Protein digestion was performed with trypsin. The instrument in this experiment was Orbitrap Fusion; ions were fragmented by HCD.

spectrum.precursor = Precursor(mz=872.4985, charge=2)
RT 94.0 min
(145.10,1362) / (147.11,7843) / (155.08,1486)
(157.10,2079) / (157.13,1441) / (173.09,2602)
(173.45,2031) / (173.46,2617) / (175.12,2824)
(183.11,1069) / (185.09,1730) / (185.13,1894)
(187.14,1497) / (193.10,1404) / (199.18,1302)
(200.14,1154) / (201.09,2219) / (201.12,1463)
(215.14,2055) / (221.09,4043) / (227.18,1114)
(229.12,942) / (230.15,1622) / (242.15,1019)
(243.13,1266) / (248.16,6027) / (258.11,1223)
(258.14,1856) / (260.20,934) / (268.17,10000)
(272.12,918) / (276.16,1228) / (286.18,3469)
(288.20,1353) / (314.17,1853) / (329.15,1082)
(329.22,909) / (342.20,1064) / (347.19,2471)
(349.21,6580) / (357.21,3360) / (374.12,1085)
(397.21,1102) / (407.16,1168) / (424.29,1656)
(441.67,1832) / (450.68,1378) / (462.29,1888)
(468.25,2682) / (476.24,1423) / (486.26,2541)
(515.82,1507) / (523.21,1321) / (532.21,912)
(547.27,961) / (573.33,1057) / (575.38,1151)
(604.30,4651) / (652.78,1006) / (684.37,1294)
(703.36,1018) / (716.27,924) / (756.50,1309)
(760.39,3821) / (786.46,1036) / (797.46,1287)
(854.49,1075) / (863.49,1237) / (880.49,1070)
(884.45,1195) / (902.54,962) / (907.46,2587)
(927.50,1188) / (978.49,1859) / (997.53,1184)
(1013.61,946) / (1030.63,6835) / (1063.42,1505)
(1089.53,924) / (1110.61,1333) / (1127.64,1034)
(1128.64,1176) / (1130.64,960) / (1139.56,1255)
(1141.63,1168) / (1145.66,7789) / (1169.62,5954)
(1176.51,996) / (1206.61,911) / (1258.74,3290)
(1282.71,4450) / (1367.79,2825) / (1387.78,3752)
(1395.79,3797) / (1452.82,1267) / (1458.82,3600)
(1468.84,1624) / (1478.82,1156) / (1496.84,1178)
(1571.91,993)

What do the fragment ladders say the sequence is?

The precursor, m/z 872.4985 with charge state 2+, has neutral mass 1742.982 Da.

y ladder, starting at 19.018 for water plus a proton, read from the C-terminus:
y1 147.11: +128.09 = K
y2 248.16: +101.05 = T
y3 349.21: +101.05 = T
y4 462.29: +113.08 = L/I
y5 575.38: +113.09 = L/I
y 1030.63: +455.25 = an unassigned stretch
y 1145.66: +115.03 = D
y 1258.74: +113.08 = L/I
y 1387.78: +129.04 = E
y 1458.82: +71.04 = A
y 1571.91: +113.09 = L/I
Last y ion to MH+: 172.08 = a gap, perhaps A + T

From a start of one proton (1.007), the b ions read from the N-terminal end:
b2 173.09: +172.08 = a gap, perhaps A + T
b3 286.18: +113.09 = L/I
b4 357.21: +71.03 = A
b5 486.26: +129.05 = E
b 927.50: +441.24 = an unassigned stretch
b 1169.62: +242.12 = a gap, perhaps E + L/I, or K + N, or N + Q
b 1282.71: +113.09 = L/I
b 1395.79: +113.08 = L/I
b 1496.84: +101.05 = T
The gap from the last b ion to the whole peptide (MH+, less water) is 229.14, which corresponds to a gap, perhaps K + T

Across the two ladders, b 927.50 to the complement of y 1030.63: 213.13 = a gap, perhaps G + R

Combined: {172.08}LAELD{213.13}{242.12}LLTTK. These steps give only the mass of each gap. L = Leu or Ile.

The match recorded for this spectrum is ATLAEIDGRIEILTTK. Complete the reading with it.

Gap 172.08 -> AT (172.085)
Gap 213.13 -> GR (213.123)
Gap 242.12 -> IE (242.127)
The whole peptide comes to 1742.978 Da, against 1742.982 measured.

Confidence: high
Peaks accounted for: {"145.10": "a2", "147.11": "y1", "155.08": "b2-H2O", "157.13": "int(LA-CO)", "173.09": "b2", "185.13": "int(LA)", "187.14": "int(TL-CO)", "199.18": "int(IL-CO)", "201.09": "int(AE)", "201.12": "int(ID-CO)", "215.14": "int(TL)", "227.18": "int(IL)", "229.12": "int(ID)", "230.15": "y2-H2O", "243.13": "int(EI)", "248.16": "y2", "268.17": "b3-H2O", "286.18": "b3", "314.17": "int(LAE)", "329.22": "a4", "349.21": "y3", "357.21": "b4", "462.29": "y4", "468.25": "b5-H2O", "486.26": "b5", "515.82": "y9²⁺", "573.33": "y10²⁺", "575.38": "y5", "786.46": "y14²⁺", "863.49": "precursor-H2O²⁺", "927.50": "b9", "1013.61": "y9-NH3", "1030.63": "y9", "1127.64": "y10-H2O", "1128.64": "y10-NH3", "1141.63": "a11", "1145.66": "y10", "1169.62": "b11", "1258.74": "y11", "1282.71": "b12", "1367.79": "a13", "1387.78": "y12", "1395.79": "b13", "1458.82": "y13", "1468.84": "a14", "1478.82": "b14-H2O", "1496.84": "b14", "1571.91": "y14"}